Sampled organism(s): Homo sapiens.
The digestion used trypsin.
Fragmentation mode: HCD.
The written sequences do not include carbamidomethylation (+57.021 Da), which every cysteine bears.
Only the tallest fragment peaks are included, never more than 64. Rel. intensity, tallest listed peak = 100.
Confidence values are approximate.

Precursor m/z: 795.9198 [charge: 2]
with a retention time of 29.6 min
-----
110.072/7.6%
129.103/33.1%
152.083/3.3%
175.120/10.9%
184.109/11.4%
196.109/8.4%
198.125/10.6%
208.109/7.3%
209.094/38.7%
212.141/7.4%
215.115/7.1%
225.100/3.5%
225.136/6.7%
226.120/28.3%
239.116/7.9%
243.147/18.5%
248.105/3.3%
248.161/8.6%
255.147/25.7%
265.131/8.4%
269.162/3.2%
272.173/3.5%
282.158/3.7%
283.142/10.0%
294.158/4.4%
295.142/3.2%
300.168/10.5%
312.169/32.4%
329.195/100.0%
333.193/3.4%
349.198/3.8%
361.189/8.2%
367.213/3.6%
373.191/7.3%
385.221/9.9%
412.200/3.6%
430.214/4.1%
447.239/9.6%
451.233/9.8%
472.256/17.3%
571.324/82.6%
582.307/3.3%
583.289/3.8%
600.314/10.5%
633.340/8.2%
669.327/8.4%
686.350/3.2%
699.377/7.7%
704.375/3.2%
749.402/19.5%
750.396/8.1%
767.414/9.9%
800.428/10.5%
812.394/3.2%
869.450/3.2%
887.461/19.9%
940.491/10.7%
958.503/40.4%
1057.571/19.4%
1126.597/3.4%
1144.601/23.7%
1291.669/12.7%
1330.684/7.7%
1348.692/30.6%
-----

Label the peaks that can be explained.
* 248.16 = y2
* 385.22 = y3
* 472.26 = y4
* 600.31 = y5
* 699.38 = y6
* 800.43 = y7
* 887.46 = y8
* 958.50 = y9
* 1057.57 = y10
* 1144.60 = y11
* 1291.67 = y12
* 1348.69 = y13
* 243.15 = b2
* 300.17 = b3
* 447.24 = b4
* 633.34 = b6
* 704.38 = b7
* 129.10 = y1-H2O
* 367.21 = y3-H2O
* 582.31 = y5-H2O
* 583.29 = y5-NH3
* 869.45 = y8-H2O
* 940.49 = y9-H2O
* 1126.60 = y11-H2O
* 1330.68 = y13-H2O
* 225.14 = b2-H2O
* 226.12 = b2-NH3
* 282.16 = b3-H2O
* 283.14 = b3-NH3
* 430.21 = b4-NH3
* 272.17 = a3
* 225.10 = int(SH)
* 239.12 = int(HT)
* 333.19 = int(KGF)
* 110.07 = immonium H

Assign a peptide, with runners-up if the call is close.
NKGFSVASTVQSHTK
Assignment confidence: 0.99

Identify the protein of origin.
Guanylate-binding protein 5 (GBP5, Q96PP8), residues 62 to 76.

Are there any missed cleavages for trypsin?
Yes, 1; the enzyme did not cut after K2.

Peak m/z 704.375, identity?
The signal at m/z 704.375 corresponds to b7, namely the first 7 residues (NKGFSVA), charge 1+.

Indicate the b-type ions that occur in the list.
b2, b3, b4, b6 and b7.